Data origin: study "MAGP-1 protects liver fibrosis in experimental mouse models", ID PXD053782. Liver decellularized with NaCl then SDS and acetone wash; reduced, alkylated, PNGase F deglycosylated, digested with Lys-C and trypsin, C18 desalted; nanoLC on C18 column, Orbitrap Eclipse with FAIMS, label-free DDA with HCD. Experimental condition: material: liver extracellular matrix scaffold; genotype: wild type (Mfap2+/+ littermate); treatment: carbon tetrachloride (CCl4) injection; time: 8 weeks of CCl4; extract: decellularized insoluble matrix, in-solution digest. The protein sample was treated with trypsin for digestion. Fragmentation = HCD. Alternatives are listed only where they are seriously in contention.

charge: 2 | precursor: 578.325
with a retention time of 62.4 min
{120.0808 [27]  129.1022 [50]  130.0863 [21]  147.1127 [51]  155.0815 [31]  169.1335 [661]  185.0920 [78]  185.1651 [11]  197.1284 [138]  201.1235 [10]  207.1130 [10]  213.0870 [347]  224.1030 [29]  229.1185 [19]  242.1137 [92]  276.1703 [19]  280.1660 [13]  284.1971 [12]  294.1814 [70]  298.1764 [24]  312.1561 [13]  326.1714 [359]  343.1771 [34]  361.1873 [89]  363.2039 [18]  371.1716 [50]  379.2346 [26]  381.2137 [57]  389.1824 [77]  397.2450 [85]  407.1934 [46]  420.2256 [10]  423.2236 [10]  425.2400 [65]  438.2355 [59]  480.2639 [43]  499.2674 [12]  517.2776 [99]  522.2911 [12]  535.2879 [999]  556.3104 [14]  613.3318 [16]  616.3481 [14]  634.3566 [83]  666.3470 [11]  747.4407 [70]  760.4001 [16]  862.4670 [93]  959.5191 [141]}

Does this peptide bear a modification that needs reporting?
The answer is no.

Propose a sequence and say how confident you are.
{"PVPDLVPGSFK": "high"}

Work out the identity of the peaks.
147.1127 -> y1, 381.2137 -> y3, 438.2355 -> y4, 535.2879 -> y5, 634.3566 -> y6, 747.4407 -> y7, 959.5191 -> y9, 480.2639 -> y9(2+), 197.1284 -> b2, 294.1814 -> b3, 522.2911 -> b5, 862.4670 -> b9, 129.1022 -> y1-H2O, 130.0863 -> y1-NH3, 363.2039 -> y3-H2O, 420.2256 -> y4-H2O, 517.2776 -> y5-H2O, 616.3481 -> y6-H2O, 423.2236 -> y8-NH3(2+), 276.1703 -> b3-H2O, 169.1335 -> a2, 155.0815 -> PG internal, 185.0920 -> PD-CO internal, 201.1235 -> DL-CO internal, 213.0870 -> PD internal, 224.1030 -> PGS-H2O internal, 229.1185 -> DL internal, 242.1137 -> PGS internal, 312.1561 -> VPD internal, 326.1714 -> PDL internal, 389.1824 -> PGSF internal, 425.2400 -> VPDL internal, 120.0808 -> Imm-F

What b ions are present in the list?
b2, b3, b5 and b9.

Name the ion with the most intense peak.
The ion at m/z 535.2879 is y5, corresponding to the last 5 residues (PGSFK), charge 1+.

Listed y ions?
y1, y3, y4, y5, y6, y7 and y9.

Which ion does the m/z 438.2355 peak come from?
Assignment for m/z 438.2355: y4, i.e. the last 4 residues (GSFK), charge 1+.